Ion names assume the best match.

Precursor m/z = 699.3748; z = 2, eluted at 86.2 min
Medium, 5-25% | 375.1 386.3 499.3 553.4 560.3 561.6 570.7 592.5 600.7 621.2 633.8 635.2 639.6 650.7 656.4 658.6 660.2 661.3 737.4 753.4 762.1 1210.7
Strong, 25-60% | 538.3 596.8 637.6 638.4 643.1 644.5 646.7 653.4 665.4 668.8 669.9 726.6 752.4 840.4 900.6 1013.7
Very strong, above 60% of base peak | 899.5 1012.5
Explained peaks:
375.1 → y3
386.3 → b3
499.3 → b4
538.3 → y4
592.5 → y9^2+
633.8 → y10-H2O^2+
643.1 → y10^2+
752.4 → y6
753.4 → y6 M+1
899.5 → y7
900.6 → y7 M+1
1012.5 → y8
1013.7 → y8 M+1
Best candidate: LTK(carb)LFDVYEAR (prob. 45%) / (carb)-LTKLFDVYEAR (prob. 40%)
The site of the modification is ambiguous.
Observed mass: 1396.735 Da

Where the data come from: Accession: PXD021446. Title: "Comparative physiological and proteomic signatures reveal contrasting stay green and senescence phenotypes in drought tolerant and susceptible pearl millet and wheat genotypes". The study's record names Triticum aestivum and [Pennisetum] glaucum subsp. monodii. Enzyme: trypsin. Measured on LTQ Orbitrap Elite (CID). Fragment m/z values are accurate only to about 0.5.